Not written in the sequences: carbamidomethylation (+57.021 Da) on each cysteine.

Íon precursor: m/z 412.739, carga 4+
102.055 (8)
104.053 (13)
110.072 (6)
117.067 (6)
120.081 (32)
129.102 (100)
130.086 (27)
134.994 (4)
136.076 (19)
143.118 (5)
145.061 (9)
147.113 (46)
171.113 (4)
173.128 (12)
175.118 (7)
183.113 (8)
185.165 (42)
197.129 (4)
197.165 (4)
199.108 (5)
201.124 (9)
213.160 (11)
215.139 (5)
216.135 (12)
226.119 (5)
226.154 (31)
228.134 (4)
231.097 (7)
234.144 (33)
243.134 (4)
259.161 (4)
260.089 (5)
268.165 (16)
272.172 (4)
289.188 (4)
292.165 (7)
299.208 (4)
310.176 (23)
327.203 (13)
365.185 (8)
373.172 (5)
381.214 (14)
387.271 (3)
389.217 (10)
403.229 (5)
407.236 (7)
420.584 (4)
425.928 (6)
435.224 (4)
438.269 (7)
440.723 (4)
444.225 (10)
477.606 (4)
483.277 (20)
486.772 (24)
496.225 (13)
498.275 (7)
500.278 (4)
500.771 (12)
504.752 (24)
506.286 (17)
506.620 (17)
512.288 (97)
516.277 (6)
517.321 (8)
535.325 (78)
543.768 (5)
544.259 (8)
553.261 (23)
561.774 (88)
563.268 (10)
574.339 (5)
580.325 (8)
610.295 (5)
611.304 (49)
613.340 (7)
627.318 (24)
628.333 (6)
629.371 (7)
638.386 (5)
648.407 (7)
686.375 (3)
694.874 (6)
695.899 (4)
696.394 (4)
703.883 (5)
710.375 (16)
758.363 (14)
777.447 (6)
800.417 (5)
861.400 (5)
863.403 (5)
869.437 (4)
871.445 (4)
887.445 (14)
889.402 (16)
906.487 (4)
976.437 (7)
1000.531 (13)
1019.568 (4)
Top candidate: ISGDKKLEEIPKYK
Confidence: very strong, 99%
Chemical formula: C75H126N18O23
Calculated mass: 1646.9243 Da
Share of listed intensity explained: 41%
Bond coverage: 13 of 13
Protein match: 26S proteasome non-ATPase regulatory subunit 12 (PSMD12, O00232)
Protein's organism: Homo sapiens
Residues the ladder does not order: none
Explained peaks:
ion	m/z
y1	147.113
y2	310.176
y3	438.269
y4	535.325
y4++	268.165
y5	648.407
y6	777.447
y7	906.487
y8	1019.568
y9++	574.339
y10++	638.386
y10+++	425.928
y11++	695.899
y12+++	483.277
y13+++	512.288
b2	201.124
b4	373.172
b9	1000.531
b9++	500.771
y1-H2O	129.102
y1-NH3	130.086
y2-H2O	292.165
b2-H2O	183.113
a2	173.128
internal SGD	260.089
internal PKY	389.217
immonium E	102.055
immonium Y	136.076

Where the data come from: The sample analysed here came from Homo sapiens. Sample conditions: strain: HCC1143; material: cells; extract: HLA class I bound peptides (immunoprecipitation); method: Q Exactive. Ion dissociation was performed by HCD.